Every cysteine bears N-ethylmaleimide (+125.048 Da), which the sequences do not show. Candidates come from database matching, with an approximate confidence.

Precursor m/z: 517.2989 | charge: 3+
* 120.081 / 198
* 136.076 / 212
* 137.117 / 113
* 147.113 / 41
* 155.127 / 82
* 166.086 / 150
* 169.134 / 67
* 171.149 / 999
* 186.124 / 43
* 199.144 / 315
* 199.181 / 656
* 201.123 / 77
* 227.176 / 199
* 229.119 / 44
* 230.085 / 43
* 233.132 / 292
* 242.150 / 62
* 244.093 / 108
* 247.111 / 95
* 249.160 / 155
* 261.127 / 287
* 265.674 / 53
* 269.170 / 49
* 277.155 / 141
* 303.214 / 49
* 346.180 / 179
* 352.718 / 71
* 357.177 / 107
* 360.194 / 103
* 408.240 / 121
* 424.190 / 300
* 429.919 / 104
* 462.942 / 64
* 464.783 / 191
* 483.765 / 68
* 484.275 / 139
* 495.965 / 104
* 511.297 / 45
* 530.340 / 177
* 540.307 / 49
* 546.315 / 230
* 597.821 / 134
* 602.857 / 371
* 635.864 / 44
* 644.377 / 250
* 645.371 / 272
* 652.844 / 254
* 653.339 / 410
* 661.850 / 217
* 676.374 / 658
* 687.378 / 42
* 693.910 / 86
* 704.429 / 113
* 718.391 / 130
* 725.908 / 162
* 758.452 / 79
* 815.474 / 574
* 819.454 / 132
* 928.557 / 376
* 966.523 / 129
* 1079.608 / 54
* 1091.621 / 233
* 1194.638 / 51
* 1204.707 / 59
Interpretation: VVM(ox)LYLGLDNIRK
Assignment confidence: very strong
Next best: none found
Mods: oxidation on M3; Chemical formula: C70H120N18O19S; Calculated monoisotopic mass: 1548.8698 Da; Precursor error: +3.3 ppm; Bond coverage: 11 of 12; From protein: Aspartate--tRNA ligase, cytoplasmic (AspRS, Q9XYM1); Protein positions: 506-518; Residues whose order the peaks leave open: N10-I11
Peaks accounted for:
- y1, 147.11
- y2, 303.21
- y4, 530.34
- y4 2+, 265.67
- y5, 645.37
- y6, 758.45
- y7, 815.47
- y7 2+, 408.24
- y8, 928.56
- y8 2+, 464.78
- y9, 1091.62
- y9 2+, 546.32
- y10, 1204.71
- y10 2+, 602.86
- y11 2+, 676.37
- y12 2+, 725.91
- y12 3+, 484.28
- b2, 199.14
- b3, 346.18
- y11-CH4SO 2+, 644.38
- y12-CH4SO 2+, 693.91
- a2, 171.15
- p-CH4SO 3+, 495.97
- p-H2O 3+, 511.30
- LD-CO internal, 201.12
- LD internal, 229.12
- M(ox)L-CO internal, 233.13
- VM(ox) internal, 247.11
- LY-CO internal, 249.16
- M(ox)L internal, 261.13
- LY internal, 277.16
- VM(ox)L internal, 360.19
- M(ox)LY internal, 424.19
- Imm-Y, 136.08

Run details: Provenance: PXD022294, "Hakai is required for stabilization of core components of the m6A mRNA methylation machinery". Biological source: Drosophila melanogaster. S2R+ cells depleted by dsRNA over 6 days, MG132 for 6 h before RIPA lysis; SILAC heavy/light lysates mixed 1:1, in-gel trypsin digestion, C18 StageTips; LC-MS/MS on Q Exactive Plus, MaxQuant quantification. Sample details: strain: S2R+; material: cells; silac mix: Hakai knockdown (heavy) vs lacZ control knockdown (light), forward. The digestion used trypsin. The spectra come from Q Exactive Plus, and fragmentation was by HCD.